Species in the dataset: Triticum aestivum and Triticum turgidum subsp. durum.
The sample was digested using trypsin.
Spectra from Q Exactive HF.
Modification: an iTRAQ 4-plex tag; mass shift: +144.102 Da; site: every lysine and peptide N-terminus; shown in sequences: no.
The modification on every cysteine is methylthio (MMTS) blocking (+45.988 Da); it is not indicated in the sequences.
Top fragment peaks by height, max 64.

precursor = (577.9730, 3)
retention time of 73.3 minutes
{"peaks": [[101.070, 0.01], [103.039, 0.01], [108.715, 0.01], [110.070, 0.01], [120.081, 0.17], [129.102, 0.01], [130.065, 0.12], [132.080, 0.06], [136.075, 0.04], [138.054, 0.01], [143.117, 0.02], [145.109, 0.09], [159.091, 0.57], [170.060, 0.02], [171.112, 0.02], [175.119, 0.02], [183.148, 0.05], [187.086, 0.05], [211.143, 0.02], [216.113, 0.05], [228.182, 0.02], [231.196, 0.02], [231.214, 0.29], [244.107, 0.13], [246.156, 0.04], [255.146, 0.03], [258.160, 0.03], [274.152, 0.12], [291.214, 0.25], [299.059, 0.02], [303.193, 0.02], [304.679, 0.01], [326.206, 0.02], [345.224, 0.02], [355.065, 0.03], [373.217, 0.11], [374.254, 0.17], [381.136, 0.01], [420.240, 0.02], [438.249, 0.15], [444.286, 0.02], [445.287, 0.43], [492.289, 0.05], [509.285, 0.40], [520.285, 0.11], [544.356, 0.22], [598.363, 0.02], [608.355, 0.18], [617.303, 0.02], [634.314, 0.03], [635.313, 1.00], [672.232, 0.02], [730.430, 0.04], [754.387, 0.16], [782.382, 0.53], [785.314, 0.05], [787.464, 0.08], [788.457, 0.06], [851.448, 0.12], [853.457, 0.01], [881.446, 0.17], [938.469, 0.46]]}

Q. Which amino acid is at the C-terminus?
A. Lysine, i.e. K.

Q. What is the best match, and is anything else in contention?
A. EVFDFVGWVAM[Oxidation]K
Match probability: 0.99

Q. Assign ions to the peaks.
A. 120.081 imm. F, 143.117 internal VA-CO, 145.109 intact tag, 159.091 imm. W, 171.112 internal VA, 216.113 internal GW-CO, 244.107 internal GW, 246.156 a1, 255.146 y3^2, 274.152 b1, 291.214 y1, 304.679 y4^2, 345.224 a2, 373.217 b2, 420.240 y2-H2O, 438.249 y2, 445.287 y3-CH4SO, 492.289 a3, 509.285 y3, 520.285 b3, 544.356 y4-CH4SO, 608.355 y4, 617.303 b4-H2O, 635.313 b4, 730.430 y5-CH4SO, 754.387 a5, 782.382 b5, 851.448 y6, 853.457 a6, 881.446 b6, 938.469 b7

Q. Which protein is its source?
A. Caleosin (CFC21_018030, A0A9R1E311, Triticum aestivum), residues 187 to 198 (other genes whose proteins hold it: 1).

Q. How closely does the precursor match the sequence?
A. The deviation from the calculated m/z of 577.9721 is +1.5 ppm.

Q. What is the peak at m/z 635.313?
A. The peak at m/z 635.313 is the ion b4, which here means the first 4 residues (EVFD), charge 1+.